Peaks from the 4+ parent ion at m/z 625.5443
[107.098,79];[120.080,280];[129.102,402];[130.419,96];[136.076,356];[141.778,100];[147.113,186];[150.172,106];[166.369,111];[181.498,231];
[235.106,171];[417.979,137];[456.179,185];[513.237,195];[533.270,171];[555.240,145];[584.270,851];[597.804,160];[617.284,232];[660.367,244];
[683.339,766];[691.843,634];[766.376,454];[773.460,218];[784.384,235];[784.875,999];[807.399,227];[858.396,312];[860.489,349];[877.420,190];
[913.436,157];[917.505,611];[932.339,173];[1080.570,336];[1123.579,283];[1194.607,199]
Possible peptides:
* KPGDDAVTM[Oxidation]GEGMNYGSLEQQKK - 99%
Molecular formula: C103H167N29O39S2 | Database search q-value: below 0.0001 | Taxon: Toxoplasma gondii | Order not shown by the fragments: K1-D5, G10-E11, G12-M13, E19-K22
Peak assignments:
mz,ion
129.102,y1-H2O
136.076,immonium Y
147.113,y1
513.237,b5
555.240,internal PGDDAV
584.270,b6
597.804,y10++
660.367,y5
683.339,b7
691.843,y12++
766.376,b8-H2O
773.460,y6
784.384,b8
784.875,y14++
858.396,y15++
860.489,y7
917.505,y8
1080.570,y9
1194.607,y10

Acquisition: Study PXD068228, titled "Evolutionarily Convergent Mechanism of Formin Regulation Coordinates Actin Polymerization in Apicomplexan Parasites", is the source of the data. Sample: Toxoplasma gondii ME49. Recorded for this sample: strain: ME49; extract: in-gel tryptic digest. The protease here was trypsin. The mass spectrometer was Orbitrap Eclipse.